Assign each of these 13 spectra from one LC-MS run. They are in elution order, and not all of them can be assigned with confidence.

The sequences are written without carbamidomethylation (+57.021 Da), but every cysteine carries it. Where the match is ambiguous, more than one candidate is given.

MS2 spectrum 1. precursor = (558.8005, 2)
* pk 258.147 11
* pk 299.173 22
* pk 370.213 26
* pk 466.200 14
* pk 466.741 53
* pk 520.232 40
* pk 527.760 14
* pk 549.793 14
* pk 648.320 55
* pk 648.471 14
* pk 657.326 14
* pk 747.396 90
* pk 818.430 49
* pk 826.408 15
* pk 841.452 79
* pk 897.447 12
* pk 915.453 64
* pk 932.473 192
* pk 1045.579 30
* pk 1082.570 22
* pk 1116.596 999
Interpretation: ALNAVKEDEK, probability 99%
Intensity explained: 94%
Bonds covered: 7 of 9
Ions assigned:
m/z 520.232: y4
m/z 648.320: y5
m/z 747.396: y6
m/z 818.430: y7
m/z 932.473: y8
m/z 466.741: y8^2+
m/z 1045.579: y9
m/z 299.173: b3
m/z 370.213: b4
m/z 841.452: b8
m/z 258.147: y2-18
m/z 915.453: y8-17
m/z 549.793: precursor-18^2+
m/z 1116.596: precursor

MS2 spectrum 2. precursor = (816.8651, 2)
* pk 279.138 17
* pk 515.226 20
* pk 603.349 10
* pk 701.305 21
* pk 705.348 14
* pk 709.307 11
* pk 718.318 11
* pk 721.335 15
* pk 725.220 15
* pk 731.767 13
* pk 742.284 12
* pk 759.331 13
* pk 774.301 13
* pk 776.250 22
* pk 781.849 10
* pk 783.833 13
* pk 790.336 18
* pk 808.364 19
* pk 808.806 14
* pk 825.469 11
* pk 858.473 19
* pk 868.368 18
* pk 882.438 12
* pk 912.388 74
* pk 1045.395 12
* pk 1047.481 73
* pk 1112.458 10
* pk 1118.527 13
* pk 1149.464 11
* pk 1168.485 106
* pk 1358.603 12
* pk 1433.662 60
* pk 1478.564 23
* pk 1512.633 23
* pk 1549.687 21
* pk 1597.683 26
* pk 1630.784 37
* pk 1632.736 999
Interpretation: AQEGEADNNTVDIEK, probability 60%
Ions assigned:
m/z 1047.481: y9
m/z 1118.527: y10
m/z 1433.662: y13
m/z 1112.458: b11-17
m/z 808.364: precursor-17^2+
m/z 1632.736: precursor

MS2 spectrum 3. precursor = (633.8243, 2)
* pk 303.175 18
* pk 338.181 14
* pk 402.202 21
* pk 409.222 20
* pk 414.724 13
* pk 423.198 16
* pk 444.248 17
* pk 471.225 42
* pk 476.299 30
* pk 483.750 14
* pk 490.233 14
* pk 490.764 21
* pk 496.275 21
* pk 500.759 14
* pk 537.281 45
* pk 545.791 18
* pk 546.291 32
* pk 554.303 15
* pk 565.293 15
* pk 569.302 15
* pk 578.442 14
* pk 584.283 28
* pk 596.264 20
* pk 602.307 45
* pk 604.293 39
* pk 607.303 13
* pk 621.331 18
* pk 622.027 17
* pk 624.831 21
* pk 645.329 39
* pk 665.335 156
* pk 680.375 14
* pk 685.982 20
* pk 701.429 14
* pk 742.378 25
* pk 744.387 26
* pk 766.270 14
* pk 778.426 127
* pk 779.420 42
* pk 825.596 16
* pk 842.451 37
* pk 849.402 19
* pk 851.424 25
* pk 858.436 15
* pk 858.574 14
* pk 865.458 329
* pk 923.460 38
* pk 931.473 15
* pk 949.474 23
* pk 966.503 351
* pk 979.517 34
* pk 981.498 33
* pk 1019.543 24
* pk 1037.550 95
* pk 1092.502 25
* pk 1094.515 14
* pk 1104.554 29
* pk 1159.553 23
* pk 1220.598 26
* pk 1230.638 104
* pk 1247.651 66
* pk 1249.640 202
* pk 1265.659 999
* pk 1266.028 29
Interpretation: ASAATSIQQAYR, probability 99%
Intensity explained: 38%
Bonds covered: 8 of 11
Ions assigned:
m/z 338.181: y2
m/z 409.222: y3
m/z 537.281: y4
m/z 665.335: y5
m/z 778.426: y6
m/z 865.458: y7
m/z 966.503: y8
m/z 483.750: y8^2+
m/z 1037.550: y9
m/z 402.202: b5
m/z 602.307: b7
m/z 858.436: b9
m/z 949.474: y8-17
m/z 1019.543: y9-18
m/z 545.791: y10-18^2+
m/z 546.291: y10-17^2+
m/z 471.225: b6-18
m/z 624.831: precursor-18^2+

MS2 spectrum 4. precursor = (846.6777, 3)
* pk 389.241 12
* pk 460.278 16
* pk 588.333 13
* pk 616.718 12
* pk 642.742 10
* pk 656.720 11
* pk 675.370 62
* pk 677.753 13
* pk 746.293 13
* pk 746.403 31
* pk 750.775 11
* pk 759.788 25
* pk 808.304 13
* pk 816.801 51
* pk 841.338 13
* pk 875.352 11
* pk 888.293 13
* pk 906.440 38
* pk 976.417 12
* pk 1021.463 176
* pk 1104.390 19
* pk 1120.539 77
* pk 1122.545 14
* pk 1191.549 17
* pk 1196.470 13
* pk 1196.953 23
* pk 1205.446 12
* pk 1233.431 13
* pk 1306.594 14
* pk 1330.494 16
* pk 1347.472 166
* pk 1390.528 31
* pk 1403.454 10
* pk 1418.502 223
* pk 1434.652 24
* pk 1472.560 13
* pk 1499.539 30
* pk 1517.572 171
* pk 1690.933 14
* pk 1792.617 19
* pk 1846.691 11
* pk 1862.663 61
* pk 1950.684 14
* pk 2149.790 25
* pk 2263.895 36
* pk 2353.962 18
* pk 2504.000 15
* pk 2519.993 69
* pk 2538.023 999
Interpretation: NADM[+15.9949]HEDM[+15.9949]QQDAVDCASQALEK, probability 99%
Intensity explained: 82%
Bonds covered: 12 of 21
Ions assigned:
m/z 389.241: y3
m/z 460.278: y4
m/z 588.333: y5
m/z 675.370: y6
m/z 746.403: y7
m/z 906.440: y8
m/z 1021.463: y9
m/z 1120.539: y10
m/z 1191.549: y11
m/z 1306.594: y12
m/z 1434.652: y13
m/z 1104.390: b9
m/z 616.718: b10^2+
m/z 1347.472: b11
m/z 1418.502: b12
m/z 1517.572: b13
m/z 816.801: b14^2+
m/z 1792.617: b15
m/z 1950.684: b17
m/z 2149.790: b19
m/z 1196.470: b21^2+
m/z 1499.539: b13-18
m/z 750.775: b13-17^2+
m/z 888.293: b15-17^2+
m/z 2538.023: precursor

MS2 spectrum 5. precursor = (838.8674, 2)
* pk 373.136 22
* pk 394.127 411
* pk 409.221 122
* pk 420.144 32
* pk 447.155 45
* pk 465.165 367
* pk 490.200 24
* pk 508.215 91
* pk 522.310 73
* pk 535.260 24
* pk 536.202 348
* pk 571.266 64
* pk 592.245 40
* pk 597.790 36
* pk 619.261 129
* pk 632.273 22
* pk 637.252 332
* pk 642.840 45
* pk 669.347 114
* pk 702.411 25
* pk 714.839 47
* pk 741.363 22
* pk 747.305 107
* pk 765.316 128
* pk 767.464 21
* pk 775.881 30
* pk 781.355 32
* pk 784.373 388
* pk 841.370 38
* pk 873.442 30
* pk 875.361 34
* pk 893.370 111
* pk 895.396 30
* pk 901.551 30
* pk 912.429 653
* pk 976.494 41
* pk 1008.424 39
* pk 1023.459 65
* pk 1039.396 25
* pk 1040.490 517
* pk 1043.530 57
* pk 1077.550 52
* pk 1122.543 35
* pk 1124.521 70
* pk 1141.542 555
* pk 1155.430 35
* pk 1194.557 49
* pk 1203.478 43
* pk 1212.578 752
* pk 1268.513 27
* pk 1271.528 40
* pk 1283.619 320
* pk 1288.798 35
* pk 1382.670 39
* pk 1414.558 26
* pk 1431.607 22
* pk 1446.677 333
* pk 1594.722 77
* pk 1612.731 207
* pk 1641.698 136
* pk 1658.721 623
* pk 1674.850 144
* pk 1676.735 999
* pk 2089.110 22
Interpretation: DDYAATQQDM[+15.9949]LYAR, probability 99%
Intensity explained: 76%
Bonds covered: 11 of 13
Ions assigned:
m/z 409.221: y3
m/z 522.310: y4
m/z 669.347: y5
m/z 784.373: y6
m/z 912.429: y7
m/z 1040.490: y8
m/z 1141.542: y9
m/z 571.266: y9^2+
m/z 1212.578: y10
m/z 1283.619: y11
m/z 1446.677: y12
m/z 781.355: y13^2+
m/z 394.127: b3
m/z 465.165: b4
m/z 536.202: b5
m/z 637.252: b6
m/z 765.316: b7
m/z 893.370: b8
m/z 1155.430: b10
m/z 1268.513: b11
m/z 895.396: y7-17
m/z 976.494: y8-64
m/z 1023.459: y8-17
m/z 1124.521: y9-17
m/z 1194.557: y10-18
m/z 597.790: y10-18^2+
m/z 714.839: y12-18^2+
m/z 447.155: b4-18
m/z 747.305: b7-18
m/z 875.361: b8-18
m/z 1414.558: b12-17
m/z 1676.735: precursor

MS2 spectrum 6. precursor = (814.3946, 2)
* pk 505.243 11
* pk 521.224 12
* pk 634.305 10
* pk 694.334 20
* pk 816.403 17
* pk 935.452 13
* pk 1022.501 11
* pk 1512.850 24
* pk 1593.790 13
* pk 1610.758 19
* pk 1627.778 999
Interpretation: DKNFTSSTLIGECR, probability 90%
Intensity explained: 92%
Bonds covered: 5 of 13
Ions assigned:
m/z 521.224: y4
m/z 634.305: y5
m/z 935.452: y8
m/z 1022.501: y9
m/z 505.243: b4
m/z 1627.778: precursor

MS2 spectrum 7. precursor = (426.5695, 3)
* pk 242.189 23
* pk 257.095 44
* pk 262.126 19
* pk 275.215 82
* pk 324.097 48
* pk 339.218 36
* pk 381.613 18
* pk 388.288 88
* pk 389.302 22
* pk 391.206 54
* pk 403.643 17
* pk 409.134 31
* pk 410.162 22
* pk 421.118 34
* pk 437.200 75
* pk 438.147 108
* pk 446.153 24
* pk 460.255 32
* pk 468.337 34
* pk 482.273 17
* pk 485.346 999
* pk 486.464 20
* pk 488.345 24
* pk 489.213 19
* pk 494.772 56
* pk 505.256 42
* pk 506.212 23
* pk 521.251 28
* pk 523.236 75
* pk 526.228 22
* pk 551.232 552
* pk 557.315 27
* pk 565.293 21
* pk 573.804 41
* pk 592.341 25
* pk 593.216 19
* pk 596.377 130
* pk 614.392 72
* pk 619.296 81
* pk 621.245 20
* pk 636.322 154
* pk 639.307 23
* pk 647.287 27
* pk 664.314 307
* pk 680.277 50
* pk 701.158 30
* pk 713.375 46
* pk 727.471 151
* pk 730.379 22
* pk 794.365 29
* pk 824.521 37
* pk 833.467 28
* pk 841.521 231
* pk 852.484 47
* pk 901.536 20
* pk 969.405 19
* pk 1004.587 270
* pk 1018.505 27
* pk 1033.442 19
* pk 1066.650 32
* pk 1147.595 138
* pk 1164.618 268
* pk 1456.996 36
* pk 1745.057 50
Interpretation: LCYNLEPLKK, probability 99%
Intensity explained: 72%
Bonds covered: 8 of 9
Ions assigned:
m/z 275.215: y2
m/z 388.288: y3
m/z 485.346: y4
m/z 614.392: y5
m/z 727.471: y6
m/z 841.521: y7
m/z 1004.587: y8
m/z 1164.618: y9
m/z 551.232: b4
m/z 664.314: b5
m/z 596.377: y5-18
m/z 1147.595: y9-17
m/z 573.804: y9-18^2+
m/z 647.287: b5-17
m/z 523.236: a4
m/z 636.322: a5
m/z 242.189: internal LK
m/z 438.147: internal CYN

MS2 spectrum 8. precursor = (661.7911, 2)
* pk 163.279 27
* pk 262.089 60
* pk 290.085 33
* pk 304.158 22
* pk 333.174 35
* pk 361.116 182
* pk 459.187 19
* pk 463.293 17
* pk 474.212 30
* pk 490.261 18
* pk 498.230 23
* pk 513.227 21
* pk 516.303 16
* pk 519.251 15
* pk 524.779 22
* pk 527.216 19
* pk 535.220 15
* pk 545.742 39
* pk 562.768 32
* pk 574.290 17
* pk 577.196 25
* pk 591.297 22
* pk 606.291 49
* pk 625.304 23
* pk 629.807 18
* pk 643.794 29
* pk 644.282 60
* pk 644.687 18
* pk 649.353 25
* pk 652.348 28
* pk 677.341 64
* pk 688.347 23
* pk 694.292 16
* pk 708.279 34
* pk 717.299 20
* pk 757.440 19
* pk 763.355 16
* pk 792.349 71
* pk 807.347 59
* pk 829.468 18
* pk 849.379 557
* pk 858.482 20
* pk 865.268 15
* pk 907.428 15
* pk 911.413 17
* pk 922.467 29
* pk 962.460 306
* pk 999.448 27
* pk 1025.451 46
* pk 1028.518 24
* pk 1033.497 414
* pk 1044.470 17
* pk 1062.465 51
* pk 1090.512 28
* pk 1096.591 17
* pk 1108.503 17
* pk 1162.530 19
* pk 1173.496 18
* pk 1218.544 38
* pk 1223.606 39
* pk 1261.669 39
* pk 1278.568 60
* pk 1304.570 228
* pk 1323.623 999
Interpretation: CEALGDASWADK, probability 99%
Intensity explained: 41%
Bonds covered: 8 of 11
Ions assigned:
m/z 333.174: y3
m/z 519.251: y4
m/z 606.291: y5
m/z 792.349: y7
m/z 849.379: y8
m/z 962.460: y9
m/z 1033.497: y10
m/z 1162.530: y11
m/z 290.085: b2
m/z 361.116: b3
m/z 717.299: b7
m/z 262.089: a2

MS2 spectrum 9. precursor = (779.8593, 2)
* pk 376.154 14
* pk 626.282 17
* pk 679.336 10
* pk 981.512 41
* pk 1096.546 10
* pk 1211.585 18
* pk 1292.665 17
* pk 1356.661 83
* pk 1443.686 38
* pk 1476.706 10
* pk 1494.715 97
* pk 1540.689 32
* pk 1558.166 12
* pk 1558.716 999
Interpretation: DSPYDPAKDYIM[+15.9949]K, probability 90%
Intensity explained: 84%
Bonds covered: 4 of 12
Ions assigned:
m/z 981.512: y8
m/z 1096.546: y9
m/z 1356.661: y11
m/z 1443.686: y12
m/z 1558.716: precursor

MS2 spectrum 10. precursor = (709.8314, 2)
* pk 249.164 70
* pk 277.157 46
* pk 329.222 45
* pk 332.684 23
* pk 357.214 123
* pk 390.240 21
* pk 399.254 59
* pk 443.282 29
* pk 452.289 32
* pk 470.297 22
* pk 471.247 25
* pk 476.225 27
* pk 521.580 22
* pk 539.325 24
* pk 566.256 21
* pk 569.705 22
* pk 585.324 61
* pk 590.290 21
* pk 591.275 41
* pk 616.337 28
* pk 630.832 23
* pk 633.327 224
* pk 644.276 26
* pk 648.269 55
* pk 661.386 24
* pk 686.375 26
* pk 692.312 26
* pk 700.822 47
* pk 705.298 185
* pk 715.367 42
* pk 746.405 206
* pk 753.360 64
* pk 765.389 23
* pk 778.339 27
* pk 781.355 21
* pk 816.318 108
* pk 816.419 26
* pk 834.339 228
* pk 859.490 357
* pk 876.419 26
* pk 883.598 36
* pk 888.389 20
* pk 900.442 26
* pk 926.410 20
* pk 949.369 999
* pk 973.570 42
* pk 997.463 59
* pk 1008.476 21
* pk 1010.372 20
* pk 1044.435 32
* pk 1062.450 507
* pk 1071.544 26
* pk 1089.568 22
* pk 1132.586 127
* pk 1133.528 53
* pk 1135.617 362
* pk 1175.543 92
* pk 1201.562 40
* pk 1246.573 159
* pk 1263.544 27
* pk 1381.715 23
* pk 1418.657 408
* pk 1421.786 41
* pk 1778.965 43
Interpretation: ATALIDEGGDWDR, probability 99%
Intensity explained: 54%
Bonds covered: 8 of 12
Ions assigned:
m/z 476.225: y3
m/z 648.269: y5
m/z 705.298: y6
m/z 834.339: y7
m/z 949.369: y8
m/z 1062.450: y9
m/z 1175.543: y10
m/z 1246.573: y11
m/z 357.214: b4
m/z 470.297: b5
m/z 585.324: b6
m/z 816.318: y7-18
m/z 1044.435: y9-18
m/z 452.289: b5-18
m/z 700.822: precursor-18^2+
m/z 1418.657: precursor
m/z 471.247: internal LIDE

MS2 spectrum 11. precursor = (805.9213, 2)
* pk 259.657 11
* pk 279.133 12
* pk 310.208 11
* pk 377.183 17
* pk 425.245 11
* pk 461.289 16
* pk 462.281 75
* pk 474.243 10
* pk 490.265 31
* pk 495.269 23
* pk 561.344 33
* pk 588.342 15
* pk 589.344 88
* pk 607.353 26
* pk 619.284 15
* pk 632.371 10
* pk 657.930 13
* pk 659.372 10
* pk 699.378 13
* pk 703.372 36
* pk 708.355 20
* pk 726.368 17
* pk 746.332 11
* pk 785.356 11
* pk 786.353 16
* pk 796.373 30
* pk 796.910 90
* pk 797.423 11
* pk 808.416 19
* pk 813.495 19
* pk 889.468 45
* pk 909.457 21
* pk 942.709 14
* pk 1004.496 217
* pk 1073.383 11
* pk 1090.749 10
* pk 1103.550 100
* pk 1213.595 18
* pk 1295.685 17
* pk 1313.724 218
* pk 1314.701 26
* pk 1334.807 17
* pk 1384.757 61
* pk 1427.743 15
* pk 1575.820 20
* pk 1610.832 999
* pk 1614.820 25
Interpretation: EPAPLVDSVDQALEK, probability 90%
Intensity explained: 38%
Bonds covered: 7 of 14
Ions assigned:
m/z 588.342: y5
m/z 703.372: y6
m/z 889.468: y8
m/z 1004.496: y9
m/z 1103.550: y10
m/z 1313.724: y12
m/z 1384.757: y13
m/z 607.353: b6
m/z 1295.685: y12-18
m/z 377.183: b4-18
m/z 490.265: b5-18
m/z 589.344: b6-18
m/z 796.910: precursor-18^2+
m/z 797.423: precursor-17^2+
m/z 425.245: internal PLVD

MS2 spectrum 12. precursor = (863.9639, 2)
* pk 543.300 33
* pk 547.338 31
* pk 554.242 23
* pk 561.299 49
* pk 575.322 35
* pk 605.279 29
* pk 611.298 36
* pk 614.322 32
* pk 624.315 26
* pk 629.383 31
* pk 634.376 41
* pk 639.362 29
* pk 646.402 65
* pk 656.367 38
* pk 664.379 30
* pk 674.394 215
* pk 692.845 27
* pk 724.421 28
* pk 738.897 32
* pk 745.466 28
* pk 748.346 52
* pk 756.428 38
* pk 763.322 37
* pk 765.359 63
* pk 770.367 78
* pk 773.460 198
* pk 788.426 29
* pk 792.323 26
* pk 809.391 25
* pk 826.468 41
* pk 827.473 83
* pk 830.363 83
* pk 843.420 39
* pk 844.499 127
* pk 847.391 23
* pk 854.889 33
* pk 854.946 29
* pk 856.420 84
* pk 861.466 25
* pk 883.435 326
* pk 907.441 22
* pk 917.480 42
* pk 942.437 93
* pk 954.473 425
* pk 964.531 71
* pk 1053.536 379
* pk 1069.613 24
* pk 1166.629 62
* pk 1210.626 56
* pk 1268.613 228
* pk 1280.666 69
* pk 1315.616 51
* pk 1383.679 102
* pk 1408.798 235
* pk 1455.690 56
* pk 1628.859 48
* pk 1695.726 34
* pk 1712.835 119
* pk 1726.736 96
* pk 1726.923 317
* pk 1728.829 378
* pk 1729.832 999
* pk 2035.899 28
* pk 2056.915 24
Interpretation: VFSLNIVAPQGEEAPR, probability 90%
Intensity explained: 39%
Bonds covered: 6 of 15
Ions assigned:
m/z 883.435: y8
m/z 954.473: y9
m/z 1053.536: y10
m/z 1166.629: y11
m/z 1280.666: y12
m/z 561.299: b5
m/z 674.394: b6
m/z 773.460: b7
m/z 844.499: b8
m/z 1069.613: b10
m/z 543.300: b5-18
m/z 756.428: b7-17
m/z 827.473: b8-17
m/z 646.402: a6
m/z 745.466: a7
m/z 1726.923: precursor

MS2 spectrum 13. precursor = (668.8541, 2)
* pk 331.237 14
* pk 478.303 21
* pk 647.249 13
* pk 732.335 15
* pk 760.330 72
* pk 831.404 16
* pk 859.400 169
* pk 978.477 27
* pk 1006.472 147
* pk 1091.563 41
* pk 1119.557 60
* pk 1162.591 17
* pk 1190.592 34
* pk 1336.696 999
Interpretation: [+42.0106]-MDRDSLVFLAK, probability 99%
Intensity explained: 100%
Bonds covered: 6 of 10
Ions assigned:
m/z 331.237: y3
m/z 478.303: y4
m/z 647.249: b5
m/z 760.330: b6
m/z 859.400: b7
m/z 1006.472: b8
m/z 1119.557: b9
m/z 1190.592: b10
m/z 732.335: a6
m/z 831.404: a7
m/z 978.477: a8
m/z 1091.563: a9
m/z 1162.591: a10
m/z 1336.696: precursor

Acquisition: Biological source: Phytophthora nicotianae. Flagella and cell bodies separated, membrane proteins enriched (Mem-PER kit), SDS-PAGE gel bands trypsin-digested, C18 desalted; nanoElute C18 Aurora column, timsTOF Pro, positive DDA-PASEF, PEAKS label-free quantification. Experimental condition: material: zoospore flagella membrane fraction; time: zoospore stage; medium: V8 liquid medium, then 2% water agar for 7 days, zoospores released in water; extract: membrane-enriched (Mem-PER), SDS-PAGE gel band in-gel tryptic digest. Digested with trypsin. What were the spectra measured on? timsTOF Pro.